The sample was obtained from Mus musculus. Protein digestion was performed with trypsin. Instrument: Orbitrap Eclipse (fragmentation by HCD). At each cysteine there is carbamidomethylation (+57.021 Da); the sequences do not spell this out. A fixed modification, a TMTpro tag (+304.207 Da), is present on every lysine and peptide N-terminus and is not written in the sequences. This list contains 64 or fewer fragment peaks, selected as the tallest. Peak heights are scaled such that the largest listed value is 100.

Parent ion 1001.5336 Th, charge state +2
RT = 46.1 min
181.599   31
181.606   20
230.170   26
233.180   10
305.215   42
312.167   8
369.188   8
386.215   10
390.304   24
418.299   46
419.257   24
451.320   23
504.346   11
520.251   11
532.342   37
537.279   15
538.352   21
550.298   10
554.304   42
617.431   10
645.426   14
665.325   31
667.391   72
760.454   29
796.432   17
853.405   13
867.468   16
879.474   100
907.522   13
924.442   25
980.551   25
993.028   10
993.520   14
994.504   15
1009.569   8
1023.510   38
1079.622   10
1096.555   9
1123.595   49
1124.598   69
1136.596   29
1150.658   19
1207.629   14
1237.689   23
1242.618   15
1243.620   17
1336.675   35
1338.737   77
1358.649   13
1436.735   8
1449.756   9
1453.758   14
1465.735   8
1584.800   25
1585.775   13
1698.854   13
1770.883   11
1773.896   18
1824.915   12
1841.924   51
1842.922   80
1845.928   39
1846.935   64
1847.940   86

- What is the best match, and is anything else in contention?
  INIDFTDPDESK
Probability: 0.99

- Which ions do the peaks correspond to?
  305.22 intact tag, 390.30 a1, 418.30 b1, 451.32 y1, 504.35 a2, 532.34 b2, 538.35 y2, 617.43 a3, 645.43 b3, 667.39 y3, 760.45 b4, 879.47 y5, 907.52 b5, 993.03 precursor-17^2+, 994.50 y6, 1123.60 b7, 1242.62 y8, 1243.62 y8 iso1